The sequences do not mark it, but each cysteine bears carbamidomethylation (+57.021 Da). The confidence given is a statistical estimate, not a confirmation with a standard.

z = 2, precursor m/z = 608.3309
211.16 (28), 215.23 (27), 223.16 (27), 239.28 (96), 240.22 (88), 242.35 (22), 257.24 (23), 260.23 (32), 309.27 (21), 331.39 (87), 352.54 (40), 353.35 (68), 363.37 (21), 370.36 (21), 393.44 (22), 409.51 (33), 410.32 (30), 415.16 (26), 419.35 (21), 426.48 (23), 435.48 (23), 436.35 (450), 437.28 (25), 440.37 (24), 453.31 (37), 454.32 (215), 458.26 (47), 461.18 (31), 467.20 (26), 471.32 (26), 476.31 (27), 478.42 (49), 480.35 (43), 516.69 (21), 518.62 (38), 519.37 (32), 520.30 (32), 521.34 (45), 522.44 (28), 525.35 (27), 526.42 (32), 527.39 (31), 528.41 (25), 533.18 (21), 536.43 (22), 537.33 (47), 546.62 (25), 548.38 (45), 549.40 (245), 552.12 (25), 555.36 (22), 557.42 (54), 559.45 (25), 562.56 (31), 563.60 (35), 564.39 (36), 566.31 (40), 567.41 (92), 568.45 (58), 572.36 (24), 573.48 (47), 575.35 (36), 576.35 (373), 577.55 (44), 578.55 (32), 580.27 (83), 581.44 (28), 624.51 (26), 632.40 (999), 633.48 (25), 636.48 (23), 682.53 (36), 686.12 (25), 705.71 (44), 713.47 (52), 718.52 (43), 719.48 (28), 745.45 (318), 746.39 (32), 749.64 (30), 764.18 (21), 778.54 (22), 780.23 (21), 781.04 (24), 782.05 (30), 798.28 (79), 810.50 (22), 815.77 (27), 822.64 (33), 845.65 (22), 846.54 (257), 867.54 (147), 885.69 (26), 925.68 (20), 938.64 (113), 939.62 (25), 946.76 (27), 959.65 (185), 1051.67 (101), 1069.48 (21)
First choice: QQLTLGT[Formyl]DAIK (0.90)
PTMs: formylation on T7; Formula: C52H90N14O19; Error: -2.8 ppm; Cleavages seen: 7 of 10; Measured neutral mass: 1214.647 Da
Fragment assignments: b2-H2O (239.28); b2 (257.24); y2 (260.23); y3 (331.39); b3-NH3 (353.35); b3 (370.36); b4-H2O (453.31); b4-NH3 (454.32); b4 (471.32); b5-NH3 (567.41); y5 (575.35); y6 (632.40); y6 iso1 (633.48); y7 (745.45); y7 iso1 (746.39); y8 (846.54); b8-H2O (867.54); b9-H2O (938.64); b9-H2O iso1 (939.62); y9 (959.65); b10-H2O (1051.67)

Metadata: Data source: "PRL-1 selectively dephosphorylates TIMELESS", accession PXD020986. Source species: Drosophila melanogaster. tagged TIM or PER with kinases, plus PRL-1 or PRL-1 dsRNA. Conditions of this sample: strain: S2; material: cells, immunoprecipitated gel band. Proteolysis: trypsin. Tandem mass spectra were obtained on LTQ Orbitrap Elite by means of CID fragmentation. Fragments were measured at unit resolution, so match them within 0.5 m/z.